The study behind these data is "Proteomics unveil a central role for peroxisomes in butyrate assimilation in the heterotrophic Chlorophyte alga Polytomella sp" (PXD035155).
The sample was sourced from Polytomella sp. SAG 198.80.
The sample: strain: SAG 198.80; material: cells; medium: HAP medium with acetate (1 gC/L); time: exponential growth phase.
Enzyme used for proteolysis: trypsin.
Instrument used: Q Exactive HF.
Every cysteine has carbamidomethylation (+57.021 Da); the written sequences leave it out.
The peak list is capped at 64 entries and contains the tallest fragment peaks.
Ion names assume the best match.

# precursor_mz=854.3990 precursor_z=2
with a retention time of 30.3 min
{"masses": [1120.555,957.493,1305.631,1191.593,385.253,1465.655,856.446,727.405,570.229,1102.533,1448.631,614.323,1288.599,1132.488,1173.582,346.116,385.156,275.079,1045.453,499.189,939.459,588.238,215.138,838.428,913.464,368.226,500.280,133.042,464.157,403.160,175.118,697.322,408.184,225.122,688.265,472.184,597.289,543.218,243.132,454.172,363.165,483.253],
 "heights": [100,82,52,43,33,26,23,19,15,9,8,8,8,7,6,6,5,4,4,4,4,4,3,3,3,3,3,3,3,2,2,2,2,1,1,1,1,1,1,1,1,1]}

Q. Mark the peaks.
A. 133.042 -> imm(C(cam)), 175.118 -> y1, 215.138 -> a2, 225.122 -> b2-H2O, 243.132 -> b2, 275.079 -> CN internal, 346.116 -> CNA internal, 368.226 -> y3-NH3, 385.253 -> y3, 403.160 -> b3, 483.253 -> y4-NH3, 499.189 -> b4-H2O, 500.280 -> y4, 570.229 -> b5-H2O, 588.238 -> b5, 597.289 -> y5-NH3, 614.323 -> y5, 727.405 -> y6, 838.428 -> y7-H2O, 856.446 -> y7, 957.493 -> y8, 1120.555 -> y9, 1173.582 -> y10-H2O, 1191.593 -> y10, 1288.599 -> y11-NH3, 1305.631 -> y11, 1448.631 -> y12-NH3, 1465.655 -> y12

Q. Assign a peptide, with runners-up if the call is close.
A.
#1 ELCNAYTELNDPIR, high, 99%